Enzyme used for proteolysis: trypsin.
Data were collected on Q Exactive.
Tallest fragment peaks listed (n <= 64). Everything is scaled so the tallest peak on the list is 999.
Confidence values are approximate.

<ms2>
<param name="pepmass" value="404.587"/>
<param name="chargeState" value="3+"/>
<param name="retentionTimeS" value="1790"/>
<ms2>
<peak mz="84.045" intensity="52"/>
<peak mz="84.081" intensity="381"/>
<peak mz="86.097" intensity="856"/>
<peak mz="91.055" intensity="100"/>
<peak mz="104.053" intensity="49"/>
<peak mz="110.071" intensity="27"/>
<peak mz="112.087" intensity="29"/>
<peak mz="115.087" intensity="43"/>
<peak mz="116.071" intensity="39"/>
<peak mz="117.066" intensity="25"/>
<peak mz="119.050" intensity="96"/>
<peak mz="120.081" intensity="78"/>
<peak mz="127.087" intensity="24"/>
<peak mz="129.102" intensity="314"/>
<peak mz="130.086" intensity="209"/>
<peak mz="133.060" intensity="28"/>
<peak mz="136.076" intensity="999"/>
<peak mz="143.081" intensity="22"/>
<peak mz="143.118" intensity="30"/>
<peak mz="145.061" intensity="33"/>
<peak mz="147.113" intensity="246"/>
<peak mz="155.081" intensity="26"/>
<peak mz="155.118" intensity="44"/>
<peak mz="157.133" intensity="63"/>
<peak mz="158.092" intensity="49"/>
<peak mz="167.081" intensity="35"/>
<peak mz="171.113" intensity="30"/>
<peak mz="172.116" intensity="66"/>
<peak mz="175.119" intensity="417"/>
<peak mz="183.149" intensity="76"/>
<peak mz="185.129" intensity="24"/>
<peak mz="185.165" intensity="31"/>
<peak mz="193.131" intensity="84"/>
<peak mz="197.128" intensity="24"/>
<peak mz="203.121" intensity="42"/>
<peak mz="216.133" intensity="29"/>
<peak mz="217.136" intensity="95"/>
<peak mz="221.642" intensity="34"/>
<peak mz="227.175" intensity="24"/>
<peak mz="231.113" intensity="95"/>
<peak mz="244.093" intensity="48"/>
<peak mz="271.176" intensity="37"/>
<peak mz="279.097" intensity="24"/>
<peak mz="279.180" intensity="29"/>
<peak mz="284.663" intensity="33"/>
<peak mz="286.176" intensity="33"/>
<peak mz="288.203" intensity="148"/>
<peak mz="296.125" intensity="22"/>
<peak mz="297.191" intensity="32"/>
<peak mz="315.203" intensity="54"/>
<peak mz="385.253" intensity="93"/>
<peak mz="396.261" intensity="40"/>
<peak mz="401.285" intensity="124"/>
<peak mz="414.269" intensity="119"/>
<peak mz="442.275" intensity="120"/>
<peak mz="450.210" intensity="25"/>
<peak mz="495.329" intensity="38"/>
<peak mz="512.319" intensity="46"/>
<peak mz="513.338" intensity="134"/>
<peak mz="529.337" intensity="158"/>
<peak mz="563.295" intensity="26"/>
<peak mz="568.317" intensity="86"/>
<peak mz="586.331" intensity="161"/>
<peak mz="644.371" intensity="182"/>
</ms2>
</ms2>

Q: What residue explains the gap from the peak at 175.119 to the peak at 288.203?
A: The residue mass of leucine or isoleucine (L/I) is 113.084, which matches the gap of 113.084.

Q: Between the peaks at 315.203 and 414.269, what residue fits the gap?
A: The separation is 99.066, consistent with valine (V) at residue mass 99.068.

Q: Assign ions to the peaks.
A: 175.119 y1; 288.203 y2; 385.253 y3; 193.131 y3++; 442.275 y4; 221.642 y4++; 586.331 y6; 216.133 b2; 315.203 b3; 414.269 b4; 513.338 b5; 158.092 y1-NH3; 271.176 y2-NH3; 568.317 y6-H2O; 284.663 y6-H2O++; 297.191 b3-H2O; 396.261 b4-H2O; 495.329 b5-H2O; 286.176 internal SVV; 84.081 imm(K-NH3); 86.097 imm(L/I); 112.087 imm(R-NH3)

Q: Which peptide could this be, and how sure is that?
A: KSVVVLGSGPIR, secure

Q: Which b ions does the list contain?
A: b2, b3, b4 and b5.

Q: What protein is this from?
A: Carbamoyl phosphate synthase large chain (carB, A0A0B6AD44), residues 552 to 563.

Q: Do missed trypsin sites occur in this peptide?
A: Cleavage did not occur after K1; the total is 1.

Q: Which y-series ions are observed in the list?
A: y1, y2, y3, y4 and y6.